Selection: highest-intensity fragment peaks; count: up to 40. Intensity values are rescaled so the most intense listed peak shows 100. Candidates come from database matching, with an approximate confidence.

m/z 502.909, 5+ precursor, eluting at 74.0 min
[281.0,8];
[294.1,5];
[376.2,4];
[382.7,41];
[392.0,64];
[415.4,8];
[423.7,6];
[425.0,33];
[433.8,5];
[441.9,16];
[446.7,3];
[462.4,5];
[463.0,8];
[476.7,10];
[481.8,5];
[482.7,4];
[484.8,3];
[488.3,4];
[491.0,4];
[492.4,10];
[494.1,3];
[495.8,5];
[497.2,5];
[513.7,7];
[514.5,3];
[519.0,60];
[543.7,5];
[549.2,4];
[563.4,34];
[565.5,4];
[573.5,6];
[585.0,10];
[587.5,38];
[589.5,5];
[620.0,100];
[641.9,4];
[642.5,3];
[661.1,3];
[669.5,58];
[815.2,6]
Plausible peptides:
* [TMT6plex]-K[TMT6plex]PVVPGHVLVC[Carbamidomethyl]PLRPVER	99%
Modified residues: a TMT 6/10/11-plex tag on the N-terminus, a TMT 6/10/11-plex tag on K1 and carbamidomethylation on C11 | Backbone bonds with an ion: 6 of 17 | Protein: Bis(5'-adenosyl)-triphosphatase (Fhit, O89106) | Protein positions: 29-46 | Neutral mass: 2509.509 Da | Stretches of unproven order: P2-V4, P5-G6, V10-R18
Annotated peaks: 441.9 b4++, 463.0 b9+++, 492.4 y12+++, 519.0 b6++, 563.4 y9++, 587.5 b1, 620.0 y10++, 669.5 y11++, 815.2 y14++

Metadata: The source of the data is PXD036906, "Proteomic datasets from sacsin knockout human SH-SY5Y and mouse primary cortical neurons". Organism(s): Mus musculus. Proteolytic enzyme: trypsin. Fragmented by CID. Fragment masses are of low resolution, good to about 0.5 m/z.